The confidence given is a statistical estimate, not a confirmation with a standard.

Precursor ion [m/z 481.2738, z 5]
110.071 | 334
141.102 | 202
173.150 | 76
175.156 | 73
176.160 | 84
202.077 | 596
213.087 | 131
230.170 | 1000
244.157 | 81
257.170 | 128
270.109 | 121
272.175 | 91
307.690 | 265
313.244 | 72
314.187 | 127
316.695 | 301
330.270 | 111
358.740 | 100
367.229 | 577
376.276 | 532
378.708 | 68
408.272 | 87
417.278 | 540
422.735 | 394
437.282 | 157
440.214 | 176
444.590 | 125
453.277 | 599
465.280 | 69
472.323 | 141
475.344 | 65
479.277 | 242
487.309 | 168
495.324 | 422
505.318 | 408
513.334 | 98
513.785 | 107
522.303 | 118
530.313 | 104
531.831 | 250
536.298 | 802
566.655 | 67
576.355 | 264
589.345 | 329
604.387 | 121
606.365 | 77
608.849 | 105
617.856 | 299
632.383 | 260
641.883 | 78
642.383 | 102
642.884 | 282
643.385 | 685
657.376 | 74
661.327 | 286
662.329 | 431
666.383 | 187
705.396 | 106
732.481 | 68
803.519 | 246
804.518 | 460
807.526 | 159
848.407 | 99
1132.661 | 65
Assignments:
* 376.276 = y1 +K[+229.1629]
* 505.318 = y2 +E
* 576.355 = y3 +A
* 705.396 = y4 +E
* 531.831 = y5²⁺ +K[+229.1629]
* 589.345 = y6²⁺ +D
* 617.856 = y7²⁺ +G
* 666.383 = y8²⁺ +P
* 444.590 = y8³⁺
* 495.324 = b2 +K[+229.1629]H
* 632.383 = b3 +H
* 316.695 = b3²⁺
* 422.735 = b5²⁺ +PD
* 479.277 = b6²⁺ +L
* 536.298 = b7²⁺ +N
* 566.655 = b11³⁺
* 487.309 = y2-H2O
* 244.157 = y2-H2O²⁺
* 608.849 = y7-H2O²⁺
* 657.376 = y8-H2O²⁺
* 307.690 = b3-H2O²⁺
* 662.329 = b10-NH3²⁺
* 330.270 = a1
* 604.387 = a3
* 213.087 = internal PD
* 270.109 = internal PGD
* 440.214 = internal PDLN
* 530.313 = internal GDK[+229.1629]
* 110.071 = H immonium
* 230.170 = intact tag
Proposed sequence: K[+229.1629]HHPDLNPGDK[+229.1629]EAEK[+229.1629], 0.75; or [+229.1629]-KHHPDLNPGDK[+229.1629]EAEK[+229.1629], 0.20
Positional isomers that this scan does not fully resolve.
Protein match: J domain-containing protein (EU348_04165, A0A411DJ72) | Residues: 31-45

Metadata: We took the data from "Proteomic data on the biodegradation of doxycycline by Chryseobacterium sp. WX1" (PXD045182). The sample originates from Chryseobacterium sp. P567. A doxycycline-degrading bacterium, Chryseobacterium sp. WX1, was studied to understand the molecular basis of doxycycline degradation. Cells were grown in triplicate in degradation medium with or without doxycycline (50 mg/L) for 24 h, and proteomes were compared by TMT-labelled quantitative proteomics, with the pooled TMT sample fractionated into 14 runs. Recorded for this sample: strain: WX1; material: cells; time: 24 h; medium: doxycycline degradation medium. For digestion, trypsin was used. Fragmentation: HCD; instrument: Orbitrap Exploris 480.